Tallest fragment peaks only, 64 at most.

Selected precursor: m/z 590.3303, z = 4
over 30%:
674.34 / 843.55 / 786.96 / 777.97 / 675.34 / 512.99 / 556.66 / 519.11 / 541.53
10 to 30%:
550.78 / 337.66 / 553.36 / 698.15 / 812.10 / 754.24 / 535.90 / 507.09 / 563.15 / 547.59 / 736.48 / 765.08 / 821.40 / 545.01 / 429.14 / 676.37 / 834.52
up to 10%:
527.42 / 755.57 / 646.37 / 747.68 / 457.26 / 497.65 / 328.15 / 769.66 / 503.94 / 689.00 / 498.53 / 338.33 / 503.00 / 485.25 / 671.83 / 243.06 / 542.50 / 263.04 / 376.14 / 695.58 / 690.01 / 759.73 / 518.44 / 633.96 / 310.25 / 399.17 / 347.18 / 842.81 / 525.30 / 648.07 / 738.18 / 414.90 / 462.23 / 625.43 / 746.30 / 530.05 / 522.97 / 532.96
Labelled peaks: 347.18 (y3); 462.23 (y4); 674.34 (y6); 337.66 (y6++); 646.37 (b5); 429.14 (b7++); 786.96 (b14++); 675.34 (y6 iso1)
Best candidate: RVKVYPILKNGTTTIPDDAKE
How sure: very likely
Modifications: none
Elemental formula: C105H176N28O33
Calculated mass: 2357.2955 Da
Error: -1.4 ppm
Bond coverage: 6 of 20
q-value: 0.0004
Organism: Schizosaccharomyces pombe

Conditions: Biological source: Schizosaccharomyces pombe OY26. The sample: strain: oy26; material: whole cell lysate; extract: in-gel digest with GluC. Digestion protease: Glu-C. Fragmentation was carried out by CID, with LTQ Orbitrap Elite as the instrument. MS2 resolution: low (0.5 m/z tolerance).